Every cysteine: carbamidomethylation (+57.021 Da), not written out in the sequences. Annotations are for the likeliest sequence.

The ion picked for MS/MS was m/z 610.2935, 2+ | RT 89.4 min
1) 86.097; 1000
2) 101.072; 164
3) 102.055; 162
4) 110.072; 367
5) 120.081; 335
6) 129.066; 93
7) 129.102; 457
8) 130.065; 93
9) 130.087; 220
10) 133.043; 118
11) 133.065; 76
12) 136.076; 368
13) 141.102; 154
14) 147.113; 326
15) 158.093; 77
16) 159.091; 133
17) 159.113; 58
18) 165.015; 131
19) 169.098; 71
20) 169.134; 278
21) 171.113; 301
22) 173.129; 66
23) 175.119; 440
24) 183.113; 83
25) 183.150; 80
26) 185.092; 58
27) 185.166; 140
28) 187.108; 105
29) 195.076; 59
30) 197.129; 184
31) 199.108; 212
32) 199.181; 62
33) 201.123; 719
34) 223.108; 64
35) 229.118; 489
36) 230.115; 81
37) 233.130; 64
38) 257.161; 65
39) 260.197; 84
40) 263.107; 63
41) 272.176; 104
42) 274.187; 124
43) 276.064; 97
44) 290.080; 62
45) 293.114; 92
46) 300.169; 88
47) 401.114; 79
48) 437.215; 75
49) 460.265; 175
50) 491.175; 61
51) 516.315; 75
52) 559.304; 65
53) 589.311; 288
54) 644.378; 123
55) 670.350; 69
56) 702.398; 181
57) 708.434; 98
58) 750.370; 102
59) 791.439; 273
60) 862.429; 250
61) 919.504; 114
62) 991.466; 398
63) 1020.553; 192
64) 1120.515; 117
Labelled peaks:
175.12 y1+ +R
274.19 y2+ +V
460.27 y3+ +W
589.31 y4+ +E
702.40 y5+ +I
862.43 y6+ +C
991.47 y7+ +E
1120.52 y8+ +E
229.12 b2+ +VE
158.09 y1-NH3+
257.16 y2-NH3+
201.12 a2+
86.10 L/I immonium
102.06 E immonium
133.04 C(cam) immonium
159.09 W immonium
Candidate peptides:
  VEECIEWVR [0.99]
Chemical formula: C53H82N14O17S
Precursor error: +1.8 ppm
Bond coverage: 8 of 8
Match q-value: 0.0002
Observed mass: 1218.572 Da
Order not fixed by the main ion series: none

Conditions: Organisms in this study: Caenorhabditis elegans and Homo sapiens. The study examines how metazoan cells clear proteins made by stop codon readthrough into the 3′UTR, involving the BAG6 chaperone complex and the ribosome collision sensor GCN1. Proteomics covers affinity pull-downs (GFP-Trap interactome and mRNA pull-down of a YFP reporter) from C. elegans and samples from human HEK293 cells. Cleavage enzyme: trypsin. Run on Q Exactive HF, fragmented with HCD.